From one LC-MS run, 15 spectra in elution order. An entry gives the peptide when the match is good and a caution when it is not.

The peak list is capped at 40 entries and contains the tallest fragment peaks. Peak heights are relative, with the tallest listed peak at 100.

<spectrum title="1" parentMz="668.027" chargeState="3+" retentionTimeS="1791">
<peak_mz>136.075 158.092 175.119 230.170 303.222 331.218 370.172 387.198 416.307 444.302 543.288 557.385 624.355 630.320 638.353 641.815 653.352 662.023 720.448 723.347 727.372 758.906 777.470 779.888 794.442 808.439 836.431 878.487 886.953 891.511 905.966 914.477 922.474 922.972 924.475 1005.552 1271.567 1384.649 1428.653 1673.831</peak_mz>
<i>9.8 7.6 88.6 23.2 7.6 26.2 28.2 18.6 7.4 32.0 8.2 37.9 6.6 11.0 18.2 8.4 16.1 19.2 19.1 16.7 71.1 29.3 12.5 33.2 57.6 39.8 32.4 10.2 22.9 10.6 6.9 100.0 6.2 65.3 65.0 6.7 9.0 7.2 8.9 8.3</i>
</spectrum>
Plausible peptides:
1. (+229.16)-TIIYGNNNRPSGVPDR	0.75
Peak identities: 175.12 y1, 387.20 y3, 543.29 y5, 630.32 y6, 727.37 y7, 641.82 y12 2+, 723.35 y13 2+, 779.89 y14 2+, 836.43 y15 2+, 331.22 b1, 444.30 b2, 557.39 b3, 720.45 b4, 777.47 b5, 891.51 b6, 1005.55 b7, 638.35 b9 2+, 758.91 b12 2+, 808.44 b13 2+, 914.48 b15 2+, 158.09 y1-NH3, 370.17 y3-NH3, 1428.65 y13-NH3, 905.97 b15-NH3 2+, 303.22 a1, 416.31 a2, 662.02 prec-H2O 3+, 136.08 Imm-Y, 230.17 whole tag

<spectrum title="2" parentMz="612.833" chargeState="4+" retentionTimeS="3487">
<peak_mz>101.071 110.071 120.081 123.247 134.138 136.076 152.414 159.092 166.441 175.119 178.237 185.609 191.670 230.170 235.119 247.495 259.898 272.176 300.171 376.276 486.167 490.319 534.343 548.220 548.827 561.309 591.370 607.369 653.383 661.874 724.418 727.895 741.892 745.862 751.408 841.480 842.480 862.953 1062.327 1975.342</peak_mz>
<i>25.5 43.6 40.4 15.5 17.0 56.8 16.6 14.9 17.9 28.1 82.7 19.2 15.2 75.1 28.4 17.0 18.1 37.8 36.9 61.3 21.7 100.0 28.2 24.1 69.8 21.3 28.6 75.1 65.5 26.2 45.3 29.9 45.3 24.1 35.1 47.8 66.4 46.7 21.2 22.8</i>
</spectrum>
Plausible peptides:
1. LQFHNVK(+229.16)PEC(+57.02)LEAYNK(+229.16)	0.90
Modified residues: a TMT 6/10/11-plex tag on K7, carbamidomethylation on C10 and a TMT 6/10/11-plex tag on K16
Source protein: NIPSNAP domain-containing protein (NIPSNAP2, A0ABI7XNY6)
Residues: 76-91
Taxon: Felis catus
Peak identities: 376.28 y1, 490.32 y2, 653.38 y3, 724.42 y4, 548.83 b7 2+, 661.87 b9 2+, 741.89 b10 2+, 862.95 b12 2+, 101.07 Imm-Q, 110.07 Imm-H, 120.08 Imm-F, 136.08 Imm-Y, 230.17 whole tag

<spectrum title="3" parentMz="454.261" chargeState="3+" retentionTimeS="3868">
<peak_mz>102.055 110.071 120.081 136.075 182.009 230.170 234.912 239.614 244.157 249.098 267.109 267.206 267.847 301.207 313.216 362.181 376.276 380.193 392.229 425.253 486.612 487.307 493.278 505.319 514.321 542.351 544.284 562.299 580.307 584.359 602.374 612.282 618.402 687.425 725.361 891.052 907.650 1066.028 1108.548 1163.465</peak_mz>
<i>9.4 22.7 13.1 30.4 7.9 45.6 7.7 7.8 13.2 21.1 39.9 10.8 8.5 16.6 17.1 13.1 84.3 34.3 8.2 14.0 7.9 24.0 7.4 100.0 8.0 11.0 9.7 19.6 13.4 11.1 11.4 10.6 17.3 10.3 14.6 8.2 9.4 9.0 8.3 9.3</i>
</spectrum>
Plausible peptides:
1. EHLLSYLEK(+229.16)	0.99
Modified residues: a TMT 6/10/11-plex tag on K9
Source protein: Tropomodulin 3 (TMOD3, A0ABI7ZNA3)
Residues: 67-75
Taxon: Felis catus
Peak identities: 376.28 y1, 505.32 y2, 618.40 y3, 267.11 b2, 380.19 b3, 493.28 b4, 580.31 b5, 487.31 y2-H2O, 244.16 y2-H2O 2+, 249.10 b2-H2O, 362.18 b3-H2O, 562.30 b5-H2O, 725.36 b6-H2O, 102.06 a1, 110.07 Imm-H, 136.08 Imm-Y, 230.17 whole tag

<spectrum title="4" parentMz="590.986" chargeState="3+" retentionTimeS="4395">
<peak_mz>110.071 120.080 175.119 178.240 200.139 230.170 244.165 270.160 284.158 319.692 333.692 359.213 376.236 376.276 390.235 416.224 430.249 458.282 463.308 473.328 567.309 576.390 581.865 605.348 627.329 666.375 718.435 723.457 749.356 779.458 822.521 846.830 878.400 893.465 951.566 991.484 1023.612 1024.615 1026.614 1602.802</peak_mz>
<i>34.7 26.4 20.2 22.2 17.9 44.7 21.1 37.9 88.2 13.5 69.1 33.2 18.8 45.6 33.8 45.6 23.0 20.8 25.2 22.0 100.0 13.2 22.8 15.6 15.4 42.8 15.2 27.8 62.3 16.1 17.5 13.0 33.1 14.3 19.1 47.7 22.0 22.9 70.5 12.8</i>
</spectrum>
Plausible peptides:
1. (+229.16)-EAHVILEGFEPSGR as its M+1 isotope	0.99
Modified residues: a TMT 6/10/11-plex tag on the N-terminus
Source protein: Phosphatidylinositol-glycan-specific phospholipase D (GPLD1, A0ABI7ZE68)
Residues: 435-448
Taxon: Felis catus
Peak identities: 175.12 y1, 416.22 y4, 749.36 y7, 878.40 y8, 991.48 y9, 359.21 b1, 430.25 b2, 567.31 b3, 284.16 b3 2+, 666.38 b4, 333.69 b4 2+, 779.46 b5, 390.24 b5 2+, 110.07 Imm-H, 120.08 Imm-F, 230.17 whole tag

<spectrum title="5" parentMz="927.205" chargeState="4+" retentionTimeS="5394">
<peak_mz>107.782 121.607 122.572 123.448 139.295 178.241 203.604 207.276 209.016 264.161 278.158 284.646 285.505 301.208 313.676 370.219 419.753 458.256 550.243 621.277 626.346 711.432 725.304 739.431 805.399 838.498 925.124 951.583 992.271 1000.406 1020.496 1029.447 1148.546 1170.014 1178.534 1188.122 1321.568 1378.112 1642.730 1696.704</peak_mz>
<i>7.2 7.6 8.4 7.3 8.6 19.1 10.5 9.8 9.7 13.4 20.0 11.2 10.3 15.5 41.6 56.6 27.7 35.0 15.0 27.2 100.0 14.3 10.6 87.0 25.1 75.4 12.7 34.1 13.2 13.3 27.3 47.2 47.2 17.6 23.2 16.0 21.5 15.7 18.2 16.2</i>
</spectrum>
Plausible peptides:
1. (+229.16)-NNPAIVIIGNN(+0.98)GQIHYDHQNDGASQALASC(+57.02)QR	0.80
2. (+229.16)-NNPAIVIIGN(+0.98)NGQIHYDHQNDGASQALASC(+57.02)QR	0.05
Localization is not certain.
Source protein: L-type lectin-like domain-containing protein (LMAN1, A0ABI7XWC2)
Residues: 169-200
Taxon: Felis catus
Peak identities (top candidate): 550.24 y4, 621.28 y5, 805.40 y7, 1020.50 y9, 1148.55 y11, 1642.73 y15, 1029.45 y18 2+, 1178.53 y21 2+, 1321.57 y24 2+, 1378.11 y25 2+, 458.26 b2, 626.35 b4, 739.43 b5, 838.50 b6, 951.58 b7, 925.12 b24 3+, 1170.01 y21-NH3 2+, 711.43 a5

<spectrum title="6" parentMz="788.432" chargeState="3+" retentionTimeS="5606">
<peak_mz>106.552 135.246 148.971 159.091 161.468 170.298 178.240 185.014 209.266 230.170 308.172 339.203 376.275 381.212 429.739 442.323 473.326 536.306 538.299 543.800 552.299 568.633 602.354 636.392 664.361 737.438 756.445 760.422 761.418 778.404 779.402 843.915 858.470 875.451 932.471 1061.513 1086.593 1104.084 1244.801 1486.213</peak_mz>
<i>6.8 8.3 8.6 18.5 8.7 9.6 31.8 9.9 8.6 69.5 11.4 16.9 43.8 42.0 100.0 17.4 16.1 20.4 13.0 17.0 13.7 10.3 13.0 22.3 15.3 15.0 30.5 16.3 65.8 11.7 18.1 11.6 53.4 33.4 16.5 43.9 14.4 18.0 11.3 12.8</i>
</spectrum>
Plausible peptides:
1. (+229.16)-RNN(+0.98)VMLQPLQSDTPYK(+229.16)	0.40
2. (+229.16)-RN(+0.98)NVMLQPLQSDTPYK(+229.16)	0.35
Localization is not certain.
Peak identities (top candidate): 376.28 y1, 636.39 y3, 737.44 y4, 308.17 b3 2+, 1086.59 b7, 543.80 b7 2+, 230.17 whole tag

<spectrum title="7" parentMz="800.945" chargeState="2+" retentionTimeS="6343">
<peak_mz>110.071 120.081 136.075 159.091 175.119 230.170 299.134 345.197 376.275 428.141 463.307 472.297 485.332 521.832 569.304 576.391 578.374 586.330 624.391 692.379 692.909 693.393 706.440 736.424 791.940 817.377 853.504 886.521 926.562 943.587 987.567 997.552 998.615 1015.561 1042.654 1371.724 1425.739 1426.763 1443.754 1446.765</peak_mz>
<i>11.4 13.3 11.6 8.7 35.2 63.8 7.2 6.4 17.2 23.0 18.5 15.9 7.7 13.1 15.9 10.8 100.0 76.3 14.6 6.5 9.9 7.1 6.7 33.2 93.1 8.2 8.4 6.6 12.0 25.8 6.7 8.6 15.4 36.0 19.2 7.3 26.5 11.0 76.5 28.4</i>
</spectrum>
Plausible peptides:
1. ESGGDLVK(+229.16)PGGSLR	0.99
Modified residues: a TMT 6/10/11-plex tag on K8
Peak identities: 175.12 y1, 586.33 y6, 943.59 y7, 472.30 y7 2+, 1042.65 y8, 521.83 y8 2+, 578.37 y9 2+, 692.91 y12 2+, 736.42 y13 2+, 1015.56 b8, 1426.76 b13, 569.30 y6-NH3, 926.56 y7-NH3, 428.14 b5-H2O, 997.55 b8-H2O, 987.57 a8, 791.94 prec-H2O 2+, 299.13 internal-PGGS, 230.17 whole tag

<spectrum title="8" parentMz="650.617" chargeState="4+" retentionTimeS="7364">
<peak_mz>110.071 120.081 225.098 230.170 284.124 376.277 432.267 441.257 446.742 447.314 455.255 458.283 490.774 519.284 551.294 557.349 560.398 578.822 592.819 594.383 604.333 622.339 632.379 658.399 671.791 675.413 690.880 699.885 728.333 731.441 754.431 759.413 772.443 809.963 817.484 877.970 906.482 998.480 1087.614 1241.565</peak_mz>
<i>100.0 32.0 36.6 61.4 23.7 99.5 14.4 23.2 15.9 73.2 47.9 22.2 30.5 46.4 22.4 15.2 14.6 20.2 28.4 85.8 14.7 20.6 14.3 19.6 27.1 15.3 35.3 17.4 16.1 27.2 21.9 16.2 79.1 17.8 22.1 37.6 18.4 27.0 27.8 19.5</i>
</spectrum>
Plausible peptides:
1. (+229.16)-EVVTNHAGFLTIGADLHFAK(+229.16) as its M+1 isotope	0.99
Modified residues: a TMT 6/10/11-plex tag on the N-terminus and a TMT 6/10/11-plex tag on K20
Source protein: Phospholipid transfer protein (PLTP, A0ABI8A088)
Residues: 602-621
Taxon: Felis catus
Peak identities: 376.28 y1, 447.31 y2, 594.38 y3, 731.44 y4, 1087.61 y8, 809.96 y13 2+, 458.28 b2, 557.35 b3, 658.40 b4, 772.44 b5, 455.26 b6 2+, 490.77 b7 2+, 519.28 b8 2+, 592.82 b9 2+, 699.89 b11 2+, 877.97 b15 2+, 754.43 b5-H2O, 446.74 b6-NH3 2+, 690.88 b11-H2O 2+, 110.07 Imm-H, 120.08 Imm-F, 230.17 whole tag

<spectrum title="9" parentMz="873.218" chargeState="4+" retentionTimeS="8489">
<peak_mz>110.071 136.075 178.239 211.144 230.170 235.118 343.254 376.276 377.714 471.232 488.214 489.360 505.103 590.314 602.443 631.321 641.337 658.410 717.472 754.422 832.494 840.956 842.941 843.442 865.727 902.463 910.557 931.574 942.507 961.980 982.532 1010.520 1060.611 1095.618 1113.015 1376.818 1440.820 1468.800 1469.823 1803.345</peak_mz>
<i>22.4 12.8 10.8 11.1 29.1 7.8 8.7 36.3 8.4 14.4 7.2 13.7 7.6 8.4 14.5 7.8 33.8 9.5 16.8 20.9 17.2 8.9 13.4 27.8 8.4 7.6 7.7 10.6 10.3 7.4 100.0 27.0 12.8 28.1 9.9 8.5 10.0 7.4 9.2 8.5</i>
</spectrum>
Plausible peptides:
1. (+229.16)-QDGIILDLPLYPTHPQDFHEVDDLIK(+229.16)	0.90
Modified residues: a TMT 6/10/11-plex tag on the N-terminus and a TMT 6/10/11-plex tag on K26
Source protein: Phenazine biosynthesis like protein domain containing (PBLD, A0ABI7ZBV2)
Residues: 116-141
Taxon: Felis catus
Peak identities: 376.28 y1, 489.36 y2, 602.44 y3, 717.47 y4, 832.49 y5, 931.57 y6, 1060.61 y7, 842.94 y12 2+, 1010.52 y15 2+, 902.46 y13-H2O 2+, 488.21 internal-PQDF, 110.07 Imm-H, 136.08 Imm-Y, 230.17 whole tag

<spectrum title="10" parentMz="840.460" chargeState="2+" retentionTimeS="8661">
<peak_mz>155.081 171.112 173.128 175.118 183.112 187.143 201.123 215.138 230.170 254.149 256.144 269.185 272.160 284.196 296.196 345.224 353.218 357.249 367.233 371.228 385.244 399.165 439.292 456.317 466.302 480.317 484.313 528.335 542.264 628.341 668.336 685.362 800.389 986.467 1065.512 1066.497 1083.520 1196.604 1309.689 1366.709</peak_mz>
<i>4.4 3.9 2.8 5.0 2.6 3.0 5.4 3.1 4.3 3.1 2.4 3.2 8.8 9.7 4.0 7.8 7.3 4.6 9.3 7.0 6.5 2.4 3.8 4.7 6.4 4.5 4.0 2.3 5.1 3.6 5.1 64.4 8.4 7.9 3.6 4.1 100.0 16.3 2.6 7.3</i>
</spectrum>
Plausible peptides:
1. VTIGLLPWDGPGEGLR	0.99
Modified residues: none
Source protein: Inter-alpha-trypsin inhibitor heavy chain 4 (ITIH4, A0ABI7XZM6)
Residues: 901-916
Taxon: Felis catus
Peak identities: 175.12 y1, 345.22 y3, 628.34 y6, 685.36 y7, 800.39 y8, 986.47 y9, 1083.52 y10, 542.26 y10 2+, 1196.60 y11, 1309.69 y12, 1366.71 y13, 201.12 b2, 371.23 b4, 484.31 b5, 668.34 y7-NH3, 1065.51 y10-H2O, 1066.50 y10-NH3, 183.11 b2-H2O, 296.20 b3-H2O, 353.22 b4-H2O, 466.30 b5-H2O, 173.13 a2, 456.32 a5, 155.08 internal-GP, 171.11 internal-IG, 187.14 internal-TI-CO, 215.14 internal-TI, 254.15 internal-TIG-H2O, 272.16 internal-TIG, 284.20 internal-IGL, 385.24 internal-TIGL, 399.17 internal-PWD

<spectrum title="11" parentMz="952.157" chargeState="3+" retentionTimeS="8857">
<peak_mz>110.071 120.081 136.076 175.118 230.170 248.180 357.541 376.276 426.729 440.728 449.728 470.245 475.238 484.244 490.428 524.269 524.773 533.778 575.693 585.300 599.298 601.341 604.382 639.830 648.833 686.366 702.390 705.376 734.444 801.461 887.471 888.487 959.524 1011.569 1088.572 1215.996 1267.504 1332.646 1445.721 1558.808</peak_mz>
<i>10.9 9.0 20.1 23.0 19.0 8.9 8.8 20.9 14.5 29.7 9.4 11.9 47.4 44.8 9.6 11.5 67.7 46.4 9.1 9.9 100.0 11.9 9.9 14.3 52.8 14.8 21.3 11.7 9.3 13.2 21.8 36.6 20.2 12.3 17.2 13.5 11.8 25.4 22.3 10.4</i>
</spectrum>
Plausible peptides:
1. (+229.16)-VQNN(+0.98)GHSVMVLLEDEASVTGGGLAAR	0.90
2. (+229.16)-VQN(+0.98)NGHSVMVLLEDEASVTGGGLAAR	0.05
Localization is not certain.
Modified residues: a TMT 6/10/11-plex tag on the N-terminus and deamidation on N4
Source protein: Carbonic anhydrase (CA4, A0ABI7XS31)
Residues: 83-108
Taxon: Felis catus
Peak identities (top candidate): 175.12 y1, 601.34 y7, 702.39 y8, 801.46 y9, 888.49 y10, 959.52 y11, 1088.57 y12, 1332.65 y14, 1445.72 y15, 1558.81 y16, 686.37 b4, 440.73 b6 2+, 484.24 b7 2+, 533.78 b8 2+, 599.30 b9 2+, 648.83 b10 2+, 705.38 b11 2+, 475.24 b7-H2O 2+, 524.77 b8-H2O 2+, 639.83 b10-H2O 2+, 110.07 Imm-H, 230.17 whole tag

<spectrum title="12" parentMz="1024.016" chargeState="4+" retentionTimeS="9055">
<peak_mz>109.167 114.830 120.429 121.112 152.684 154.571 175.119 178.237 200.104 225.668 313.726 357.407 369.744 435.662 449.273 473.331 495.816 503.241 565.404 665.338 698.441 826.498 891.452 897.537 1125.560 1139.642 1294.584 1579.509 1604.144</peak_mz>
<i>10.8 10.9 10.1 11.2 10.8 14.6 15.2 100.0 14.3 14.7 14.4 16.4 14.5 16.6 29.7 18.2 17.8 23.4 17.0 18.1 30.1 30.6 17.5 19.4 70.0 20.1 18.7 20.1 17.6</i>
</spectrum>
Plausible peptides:
1. (+229.16)-QNLLQAAGNVGQASGELLQQIGESDTDPHFQIC(+57.02)APR as its M+1 isotope	0.60
Peak identities: 175.12 y1, 503.24 y4, 891.45 y7, 1125.56 y9, 698.44 b4, 826.50 b5, 897.54 b6, 1139.64 b9, 200.10 internal-AAG

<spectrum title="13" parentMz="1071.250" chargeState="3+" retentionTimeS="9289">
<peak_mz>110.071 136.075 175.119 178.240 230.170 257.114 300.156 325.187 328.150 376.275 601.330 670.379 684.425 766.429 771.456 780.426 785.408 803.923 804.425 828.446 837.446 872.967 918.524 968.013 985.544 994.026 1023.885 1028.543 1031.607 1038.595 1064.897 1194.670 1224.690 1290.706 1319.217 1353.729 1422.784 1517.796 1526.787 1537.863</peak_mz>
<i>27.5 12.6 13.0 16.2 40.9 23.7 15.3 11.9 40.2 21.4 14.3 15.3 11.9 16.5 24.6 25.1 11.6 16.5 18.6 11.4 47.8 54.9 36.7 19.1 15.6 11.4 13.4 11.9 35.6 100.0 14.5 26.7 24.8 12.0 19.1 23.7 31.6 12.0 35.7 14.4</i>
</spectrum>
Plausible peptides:
1. (+229.16)-LNNLSFLYLDHNALESVPLNLPESLR as its M+1 isotope	0.99
Modified residues: a TMT 6/10/11-plex tag on the N-terminus
Source protein: Mimecan (OGN, A0ABI7X2D5)
Residues: 212-237
Taxon: Felis catus
Peak identities: 175.12 y1, 601.33 y5, 1038.60 y9, 1224.69 y11, 1353.73 y12, 1537.86 y14, 684.43 b4, 771.46 b5, 918.52 b6, 1031.61 b7, 1194.67 b8, 1422.78 b10, 780.43 b11 2+, 837.45 b12 2+, 872.97 b13 2+, 994.03 b15 2+, 1028.54 b16-H2O 2+, 325.19 internal-PLN, 110.07 Imm-H, 136.08 Imm-Y, 230.17 whole tag

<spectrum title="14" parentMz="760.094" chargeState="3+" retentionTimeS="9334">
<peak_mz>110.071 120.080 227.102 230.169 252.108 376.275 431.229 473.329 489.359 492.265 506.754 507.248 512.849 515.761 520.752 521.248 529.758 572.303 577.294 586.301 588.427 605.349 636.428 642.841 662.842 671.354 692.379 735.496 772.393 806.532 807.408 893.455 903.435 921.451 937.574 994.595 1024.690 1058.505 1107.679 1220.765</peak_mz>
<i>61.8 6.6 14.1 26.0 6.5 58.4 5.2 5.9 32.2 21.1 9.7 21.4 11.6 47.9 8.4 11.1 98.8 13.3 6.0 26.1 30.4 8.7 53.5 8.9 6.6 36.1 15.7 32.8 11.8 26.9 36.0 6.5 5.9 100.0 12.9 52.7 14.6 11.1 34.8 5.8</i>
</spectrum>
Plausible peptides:
1. (+229.16)-FDLSN(+0.98)NHLLGMAVFLK(+229.16)	0.95
Modified residues: a TMT 6/10/11-plex tag on the N-terminus, deamidation on N5 and a TMT 6/10/11-plex tag on K16
Source protein: Fatty acid synthase (FASN, A0ABI7YDG3)
Residues: 1927-1942
Taxon: Felis catus
Peak identities: 376.28 y1, 489.36 y2, 636.43 y3, 735.50 y4, 806.53 y5, 937.57 y6, 994.60 y7, 1107.68 y8, 1220.77 y9, 492.27 b2, 605.35 b3, 692.38 b4, 807.41 b5, 921.45 b6, 1058.51 b7, 529.76 b7 2+, 586.30 b8 2+, 642.84 b9 2+, 671.35 b10 2+, 772.39 b12 2+, 903.44 b6-H2O, 520.75 b7-H2O 2+, 521.25 b7-NH3 2+, 577.29 b8-H2O 2+, 662.84 b10-NH3 2+, 893.46 a6, 252.11 internal-NH, 110.07 Imm-H, 120.08 Imm-F, 230.17 whole tag

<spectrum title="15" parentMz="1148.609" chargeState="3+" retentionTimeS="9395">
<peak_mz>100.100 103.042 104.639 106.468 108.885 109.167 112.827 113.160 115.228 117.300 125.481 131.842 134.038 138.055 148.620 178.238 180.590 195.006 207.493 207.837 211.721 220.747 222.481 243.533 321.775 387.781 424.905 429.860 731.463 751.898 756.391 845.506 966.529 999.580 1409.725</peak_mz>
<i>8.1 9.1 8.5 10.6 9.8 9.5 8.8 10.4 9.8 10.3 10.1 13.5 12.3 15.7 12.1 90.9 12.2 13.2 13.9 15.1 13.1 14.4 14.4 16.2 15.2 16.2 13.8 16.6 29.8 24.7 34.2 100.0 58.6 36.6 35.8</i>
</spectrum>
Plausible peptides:
1. (+229.16)-IIQFNPGPDQYFTLGLPTGSTPIGC(+57.02)YK(+229.16) as its M+1 isotope	0.60
Peak identities: 756.39 y4, 966.53 y6, 1409.73 y11, 731.46 b4, 845.51 b5, 999.58 b7

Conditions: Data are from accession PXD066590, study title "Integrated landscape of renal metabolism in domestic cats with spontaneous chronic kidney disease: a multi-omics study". In terms of species, the sample is from Felis catus. The study profiles metabolic reprogramming in the kidneys of domestic cats with spontaneous chronic kidney disease, comparing healthy controls, early-stage (IRIS 1/2) and late-stage (IRIS 3/4) CKD. Renal cortex and medulla proteomes were measured with TMT 6-plex multiplexing, with pooled reference channels in every set, alongside serum metabolomics and tissue RNA-seq. Conditions of this sample: material: kidney medulla. The peptides result from digestion with trypsin. Acquisition instrument: Orbitrap Fusion Lumos.